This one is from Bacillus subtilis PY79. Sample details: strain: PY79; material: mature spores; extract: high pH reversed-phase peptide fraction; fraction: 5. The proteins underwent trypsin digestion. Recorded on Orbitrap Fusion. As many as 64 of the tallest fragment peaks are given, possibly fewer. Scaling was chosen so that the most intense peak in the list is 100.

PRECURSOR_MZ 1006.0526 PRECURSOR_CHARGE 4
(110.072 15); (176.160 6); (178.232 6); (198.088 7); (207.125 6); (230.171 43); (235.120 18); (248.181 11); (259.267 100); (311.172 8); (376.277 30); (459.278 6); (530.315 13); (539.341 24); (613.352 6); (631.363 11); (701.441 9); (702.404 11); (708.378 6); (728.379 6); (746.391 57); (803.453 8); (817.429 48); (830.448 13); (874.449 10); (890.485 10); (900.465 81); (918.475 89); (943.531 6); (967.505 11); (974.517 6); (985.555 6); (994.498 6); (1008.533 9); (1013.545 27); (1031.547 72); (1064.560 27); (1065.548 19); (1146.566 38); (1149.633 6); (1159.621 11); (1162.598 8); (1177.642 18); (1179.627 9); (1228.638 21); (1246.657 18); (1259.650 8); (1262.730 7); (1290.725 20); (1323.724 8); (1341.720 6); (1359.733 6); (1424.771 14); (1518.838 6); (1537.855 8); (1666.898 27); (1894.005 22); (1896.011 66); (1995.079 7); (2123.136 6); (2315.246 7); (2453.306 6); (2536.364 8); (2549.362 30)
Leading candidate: (+229.16)-AGTATDATIQSLLPHLEK(+229.16)DDILIDGGNTYYK(+229.16) (confident)
Mods: a TMT 6/10/11-plex tag on the N-terminus, a TMT 6/10/11-plex tag on K18 and a TMT 6/10/11-plex tag on K31
Calculated monoisotopic mass: 4020.1664 Da
Mass error: +3.7 ppm
Matched intensity: 54%
Bonds covered: 19 of 30
Protein match: 6-phosphogluconate dehydrogenase, NADP(+)-dependent, decarboxylating (gndA, P80859)
Taxon: Bacillus subtilis
Observed mass: 4020.181 Da
Residues whose order the peaks leave open: A1-T3, I9-Q10, P14-H15, L16-D20, D24-G25, G26-N27
Fragment matches: 918.475 = b_8; 900.465 = b_8-H2O; 746.391 = b_6; 817.429 = b_7; 230.171 = intact tag; 1146.566 = y_8; 2549.362 = y_18; 376.277 = y_1; 1013.545 = b_9-H2O; 539.341 = y_2; 1228.638 = b_11-H2O; 1246.657 = b_11; 235.120 = internal-PH; 110.072 = imm H; 530.315 = b_4; 631.363 = b_5; 1159.621 = b_10; 702.404 = y_3; 890.485 = a_8; 2536.364 = b_20; 803.453 = y_4; 1259.650 = y_9; 2315.246 = y_16; 728.379 = b_6-H2O; 974.517 = y_6; 459.278 = b_3; 613.352 = b_5-H2O; 1359.733 = b_12; 1341.720 = b_12-H2O; 207.125 = internal-PH-CO